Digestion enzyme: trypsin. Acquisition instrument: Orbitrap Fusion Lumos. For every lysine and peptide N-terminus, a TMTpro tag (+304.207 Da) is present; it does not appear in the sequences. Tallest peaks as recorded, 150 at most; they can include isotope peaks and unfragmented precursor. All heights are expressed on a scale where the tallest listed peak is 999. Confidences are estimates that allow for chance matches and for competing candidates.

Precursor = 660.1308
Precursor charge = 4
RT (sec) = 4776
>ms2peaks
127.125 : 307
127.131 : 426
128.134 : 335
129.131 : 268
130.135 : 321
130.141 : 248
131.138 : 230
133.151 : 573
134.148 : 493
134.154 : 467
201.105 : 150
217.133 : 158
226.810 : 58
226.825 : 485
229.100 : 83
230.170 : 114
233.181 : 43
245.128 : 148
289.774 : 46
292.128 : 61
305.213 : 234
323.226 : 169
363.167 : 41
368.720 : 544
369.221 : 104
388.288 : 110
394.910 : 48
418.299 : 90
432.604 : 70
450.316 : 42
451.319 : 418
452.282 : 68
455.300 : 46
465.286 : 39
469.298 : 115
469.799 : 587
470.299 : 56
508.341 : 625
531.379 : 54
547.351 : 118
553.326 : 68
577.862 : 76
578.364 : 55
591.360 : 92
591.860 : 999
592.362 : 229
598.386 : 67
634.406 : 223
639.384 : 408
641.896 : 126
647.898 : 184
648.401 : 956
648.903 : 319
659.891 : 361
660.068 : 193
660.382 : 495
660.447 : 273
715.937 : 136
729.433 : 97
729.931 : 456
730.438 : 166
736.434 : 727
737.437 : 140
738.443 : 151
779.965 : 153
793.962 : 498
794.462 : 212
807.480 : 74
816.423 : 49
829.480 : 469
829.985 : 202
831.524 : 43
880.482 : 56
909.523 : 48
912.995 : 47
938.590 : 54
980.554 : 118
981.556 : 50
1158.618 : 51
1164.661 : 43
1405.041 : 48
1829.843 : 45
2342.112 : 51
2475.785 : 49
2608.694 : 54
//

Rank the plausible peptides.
{"SNKPFIYQAPFPMGK": 0.99}

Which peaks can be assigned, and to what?
127.13 (tag reporter), 127.13 (tag reporter), 128.13 (tag reporter), 129.13 (tag reporter), 130.14 (tag reporter), 130.14 (tag reporter), 131.14 (tag reporter), 133.15 (tag reporter), 134.15 (tag reporter), 134.15 (tag reporter), 201.11 (int PM-CO), 217.13 (int PF-CO), 229.10 (int PM), 245.13 (int PF), 292.13 (int YQ), 305.21 (cleaved tag), 363.17 (int YQA), 368.72 (y4^2), 369.22 (y4^2 isotope), 451.32 (y1), 469.80 (b3^2), 470.30 (b3^2 isotope), 508.34 (y2), 547.35 (int NK), 591.86 (b5^2), 592.36 (b5^2 isotope), 639.38 (y3), 648.40 (b6^2), 648.90 (b6^2 isotope), 729.93 (b7^2), 730.44 (b7^2 isotope), 736.43 (y4), 737.44 (y4 isotope), 793.96 (b8^2), 794.46 (b8^2 isotope), 829.48 (b9^2), 829.99 (b9^2 isotope), 938.59 (b3), 980.55 (y6), 981.56 (y6 isotope)

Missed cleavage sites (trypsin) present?
None present.

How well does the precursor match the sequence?
Since the calculated m/z is 660.1315, the error works out to -1.1 ppm.

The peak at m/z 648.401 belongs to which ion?
The ion b6^2 accounts for m/z 648.401: the first 6 residues (SNKPFI), charge 2+.

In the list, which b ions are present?
b3, b5, b6, b7, b8 and b9.